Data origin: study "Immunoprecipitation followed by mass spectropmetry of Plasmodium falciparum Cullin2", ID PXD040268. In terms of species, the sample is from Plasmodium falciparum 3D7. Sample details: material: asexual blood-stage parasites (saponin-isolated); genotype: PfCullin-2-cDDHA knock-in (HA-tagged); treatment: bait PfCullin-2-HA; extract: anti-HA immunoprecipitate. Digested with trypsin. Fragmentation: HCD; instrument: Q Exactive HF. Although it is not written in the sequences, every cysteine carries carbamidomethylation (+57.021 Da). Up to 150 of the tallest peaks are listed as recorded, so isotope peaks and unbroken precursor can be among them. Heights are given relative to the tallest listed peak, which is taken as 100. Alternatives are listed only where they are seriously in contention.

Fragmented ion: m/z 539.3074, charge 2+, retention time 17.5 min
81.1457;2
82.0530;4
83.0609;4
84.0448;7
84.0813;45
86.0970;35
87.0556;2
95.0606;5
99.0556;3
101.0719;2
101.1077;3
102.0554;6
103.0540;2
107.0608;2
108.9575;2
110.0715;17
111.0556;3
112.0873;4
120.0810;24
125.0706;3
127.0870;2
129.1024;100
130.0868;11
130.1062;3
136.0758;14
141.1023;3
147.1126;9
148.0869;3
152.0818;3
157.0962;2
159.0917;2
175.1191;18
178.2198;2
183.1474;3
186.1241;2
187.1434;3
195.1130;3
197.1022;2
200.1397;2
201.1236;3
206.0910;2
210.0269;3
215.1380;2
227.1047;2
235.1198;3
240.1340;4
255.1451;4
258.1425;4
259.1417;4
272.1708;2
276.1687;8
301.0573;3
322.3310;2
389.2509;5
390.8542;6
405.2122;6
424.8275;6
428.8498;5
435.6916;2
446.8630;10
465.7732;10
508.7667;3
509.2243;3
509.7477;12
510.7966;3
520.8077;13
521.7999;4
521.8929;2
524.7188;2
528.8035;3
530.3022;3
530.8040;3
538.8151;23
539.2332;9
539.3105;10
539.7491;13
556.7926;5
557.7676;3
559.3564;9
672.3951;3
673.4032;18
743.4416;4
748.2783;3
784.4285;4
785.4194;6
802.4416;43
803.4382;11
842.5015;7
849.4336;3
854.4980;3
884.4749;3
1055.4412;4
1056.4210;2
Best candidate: FKENGLITR
Certainty: 99%
Alternative assignments: none
Modified residues: none | Chemical formula: C48H80N14O14 | Calculated monoisotopic mass: 1076.5978 Da | Explained intensity: 41% | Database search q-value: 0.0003 | Precursor neutral mass: 1076.600 Da
Identified fragments:
84.0448 → immonium E-H2O
84.0813 → immonium K-NH3
86.0970 → immonium L/I
87.0556 → immonium N
101.1077 → immonium K
102.0554 → immonium E
112.0873 → immonium R-NH3
120.0810 → immonium F
175.1191 → y(1)
259.1417 → b(2)-NH3
276.1687 → b(2)
389.2509 → y(3)
405.2122 → b(3)
465.7732 → y(8)(2+)
530.3022 → precursor-H2O(2+)
530.8040 → precursor-H2O(2+) M+1
539.3105 → precursor(2+)
559.3564 → y(5)
673.4032 → y(6)
784.4285 → b(7)-H2O
785.4194 → b(7)-NH3
802.4416 → b(7)
803.4382 → b(7) M+1